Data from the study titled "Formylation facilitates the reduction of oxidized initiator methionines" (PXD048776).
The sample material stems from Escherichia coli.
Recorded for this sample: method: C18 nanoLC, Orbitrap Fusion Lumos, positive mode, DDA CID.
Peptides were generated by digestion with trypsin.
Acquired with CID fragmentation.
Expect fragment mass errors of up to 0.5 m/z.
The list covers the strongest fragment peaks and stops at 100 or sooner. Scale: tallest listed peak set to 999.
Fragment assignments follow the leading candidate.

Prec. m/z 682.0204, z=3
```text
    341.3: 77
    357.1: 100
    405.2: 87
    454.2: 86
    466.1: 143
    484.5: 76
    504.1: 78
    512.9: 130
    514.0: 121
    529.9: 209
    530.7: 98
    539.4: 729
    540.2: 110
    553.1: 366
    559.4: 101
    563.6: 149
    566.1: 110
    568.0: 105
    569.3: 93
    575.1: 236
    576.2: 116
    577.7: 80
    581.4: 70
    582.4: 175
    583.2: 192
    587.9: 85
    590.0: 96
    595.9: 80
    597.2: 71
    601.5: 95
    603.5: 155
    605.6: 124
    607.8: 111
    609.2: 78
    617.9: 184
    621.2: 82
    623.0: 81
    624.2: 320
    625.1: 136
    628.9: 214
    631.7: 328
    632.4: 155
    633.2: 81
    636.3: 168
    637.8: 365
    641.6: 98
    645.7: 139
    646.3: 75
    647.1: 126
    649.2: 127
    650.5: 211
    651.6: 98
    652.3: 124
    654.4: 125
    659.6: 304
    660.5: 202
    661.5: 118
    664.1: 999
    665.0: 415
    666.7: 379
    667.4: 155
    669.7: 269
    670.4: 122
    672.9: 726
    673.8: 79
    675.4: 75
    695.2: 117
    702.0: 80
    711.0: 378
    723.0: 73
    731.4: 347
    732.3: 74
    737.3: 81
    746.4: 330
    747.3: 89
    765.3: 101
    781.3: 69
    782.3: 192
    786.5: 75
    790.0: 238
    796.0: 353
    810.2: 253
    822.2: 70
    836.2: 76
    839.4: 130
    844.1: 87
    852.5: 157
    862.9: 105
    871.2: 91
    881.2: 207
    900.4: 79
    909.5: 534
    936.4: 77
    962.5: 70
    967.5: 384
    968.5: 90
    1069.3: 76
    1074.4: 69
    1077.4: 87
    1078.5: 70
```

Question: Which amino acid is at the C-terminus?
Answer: Arginine, symbol R.

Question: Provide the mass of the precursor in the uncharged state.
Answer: Take the m/z, subtract 1.00728, multiply what remains by 3, and you get 2043.039 Da.

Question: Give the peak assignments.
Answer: {"466.1": "y3", "553.1": "y4", "624.2": "y5", "695.2": "y6", "810.2": "y7", "881.2": "y8", "1077.4": "y10", "539.4": "y10^2+", "631.7": "y12^2+", "667.4": "y13^2+", "731.4": "y14^2+", "796.0": "y15^2+", "852.5": "y16^2+", "909.5": "y17^2+", "454.2": "b4", "583.2": "b5", "782.3": "b7", "839.4": "b8", "967.5": "b9", "582.4": "b11^2+", "617.9": "b12^2+", "675.4": "b13^2+", "711.0": "b14^2+", "746.4": "b15^2+", "790.0": "b16^2+", "871.2": "b17^2+", "900.4": "y17-H2O^2+", "566.1": "b5-NH3", "765.3": "b7-NH3", "822.2": "b8-NH3", "625.1": "y5 isotope", "968.5": "b9 isotope", "1078.5": "y10 isotope"}

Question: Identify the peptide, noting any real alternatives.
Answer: LLNLEQAGKPVADAASM[Dioxidation]QR
Reliability: fairly confident

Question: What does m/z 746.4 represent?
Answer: m/z 746.4 corresponds to b15^2+, i.e. the first 15 residues (LLNLEQAGKPVADAA), charge 2+.